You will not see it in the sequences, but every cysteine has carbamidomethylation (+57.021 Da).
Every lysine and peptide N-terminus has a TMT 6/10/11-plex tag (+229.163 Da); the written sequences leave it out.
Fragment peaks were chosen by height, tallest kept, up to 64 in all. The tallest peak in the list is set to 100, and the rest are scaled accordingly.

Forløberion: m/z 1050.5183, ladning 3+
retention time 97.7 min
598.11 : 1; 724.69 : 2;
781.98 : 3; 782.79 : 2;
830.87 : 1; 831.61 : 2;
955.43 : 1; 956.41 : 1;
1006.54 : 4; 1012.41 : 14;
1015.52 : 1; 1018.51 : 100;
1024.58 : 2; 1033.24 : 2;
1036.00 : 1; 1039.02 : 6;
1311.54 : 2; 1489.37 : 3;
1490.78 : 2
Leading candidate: MAPTPIPTRS[+79.9663]PSDSSTASTPIAEQIER, low; alternatively MAPT[+79.9663]PIPTRSPSDSSTASTPIAEQIER, very low; alternatively MAPTPIPTRSPS[+79.9663]DSSTASTPIAEQIER, very low
Same sequence; the site is what is uncertain.
Neutral mass: 3148.533 Da
Labelled peaks (first sequence):
ion	m/z
b13-H3PO4++	781.98

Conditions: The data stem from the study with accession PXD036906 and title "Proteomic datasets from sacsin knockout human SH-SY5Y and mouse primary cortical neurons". Sample origin: Mus musculus. Proteins were proteolysed with trypsin. Ions fragmented via CID. Expect fragment mass errors of up to 0.5 m/z.